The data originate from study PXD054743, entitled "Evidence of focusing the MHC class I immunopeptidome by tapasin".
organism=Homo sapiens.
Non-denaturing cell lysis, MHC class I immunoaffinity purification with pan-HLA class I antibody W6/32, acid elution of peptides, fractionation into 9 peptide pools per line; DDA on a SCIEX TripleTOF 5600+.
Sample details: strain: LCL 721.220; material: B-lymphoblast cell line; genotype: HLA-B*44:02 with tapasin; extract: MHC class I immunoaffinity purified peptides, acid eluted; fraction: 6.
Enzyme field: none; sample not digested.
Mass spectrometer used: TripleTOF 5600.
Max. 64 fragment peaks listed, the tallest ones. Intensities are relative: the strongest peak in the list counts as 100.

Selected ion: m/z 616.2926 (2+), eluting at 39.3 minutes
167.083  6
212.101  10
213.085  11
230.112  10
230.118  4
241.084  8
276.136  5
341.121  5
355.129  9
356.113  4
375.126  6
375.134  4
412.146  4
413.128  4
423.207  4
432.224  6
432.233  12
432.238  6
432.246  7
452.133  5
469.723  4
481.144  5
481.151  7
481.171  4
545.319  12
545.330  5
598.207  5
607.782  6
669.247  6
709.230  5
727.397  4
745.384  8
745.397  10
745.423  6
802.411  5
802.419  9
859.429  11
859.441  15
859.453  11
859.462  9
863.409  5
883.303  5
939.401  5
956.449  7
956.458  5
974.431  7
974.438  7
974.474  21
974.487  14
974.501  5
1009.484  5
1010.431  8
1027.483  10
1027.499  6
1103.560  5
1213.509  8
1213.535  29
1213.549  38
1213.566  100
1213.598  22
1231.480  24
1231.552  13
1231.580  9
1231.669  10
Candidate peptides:
1. QEDGGEALRAW, 0.99
PTMs: none
Calculated monoisotopic mass: 1230.5629 Da
Cleavages seen: 8 of 10
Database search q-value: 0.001
Protein match: L-fucose kinase (FCSK, Q8N0W3)
Location: 512-522
Protein's organism: Homo sapiens
Stretches of unproven order: Q1-E2, E6-A7
Peak labels: a2 230.112, b2-NH3 241.084, y2 276.136, b3-H2O 355.129, b3-NH3 356.113, b4-H2O 412.146, b4-NH3 413.128, y3 432.233, b9-H2O 2+ 469.723, y4 545.319, b6-H2O 598.207, precursor-NH3 2+ 607.782, b7-H2O 669.247, y6-H2O 727.397, y6 745.397, y7 802.419, y8 859.441, b9-NH3 939.401, b9 956.449, y9-H2O 956.458, y9 974.474, b10-H2O 1009.484, b10 1027.483